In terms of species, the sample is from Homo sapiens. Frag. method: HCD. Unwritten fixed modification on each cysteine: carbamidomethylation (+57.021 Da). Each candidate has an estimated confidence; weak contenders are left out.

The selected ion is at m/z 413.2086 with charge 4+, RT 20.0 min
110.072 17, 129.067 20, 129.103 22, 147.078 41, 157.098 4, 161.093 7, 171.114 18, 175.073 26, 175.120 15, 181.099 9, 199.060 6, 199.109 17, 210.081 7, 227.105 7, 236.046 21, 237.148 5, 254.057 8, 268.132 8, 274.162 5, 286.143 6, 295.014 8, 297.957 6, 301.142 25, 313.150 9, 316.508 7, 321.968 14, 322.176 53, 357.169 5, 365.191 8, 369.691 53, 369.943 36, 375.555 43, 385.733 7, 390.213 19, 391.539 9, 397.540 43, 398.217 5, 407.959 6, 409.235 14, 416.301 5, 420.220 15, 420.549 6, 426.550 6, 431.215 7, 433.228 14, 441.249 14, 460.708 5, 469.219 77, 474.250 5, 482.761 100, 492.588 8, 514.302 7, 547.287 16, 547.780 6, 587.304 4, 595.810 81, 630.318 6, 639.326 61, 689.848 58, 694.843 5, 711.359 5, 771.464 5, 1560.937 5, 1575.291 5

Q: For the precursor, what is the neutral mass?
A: A neutral mass of 1648.805 Da follows from (m/z − 1.00728) × 4.

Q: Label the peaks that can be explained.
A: 482.761 y8^2 | 595.810 y10^2 | 639.326 y11^2 | 689.848 y12^2 | 369.691 y13^4 | 322.176 y8^3 | 397.540 y10^3 | 147.078 a2 | 369.943 y13^4 iso1 | 175.073 b2 | 390.213 y3 | 171.114 PT-28 internal | 110.072 imm. H | 199.109 PT internal | 547.287 y9^2 | 175.120 y1 | 181.099 PT-18 internal | 492.588 y13^3 | 365.191 y9^3 | 268.132 SPT-18 internal | 227.105 PE internal | 286.143 SPT internal | 630.318 y11-18^2 | 426.550 y11^3 | 474.250 y8-17^2 | 711.359 y6

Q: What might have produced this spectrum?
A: SSPTSPEPRPSHSQR - high, 99%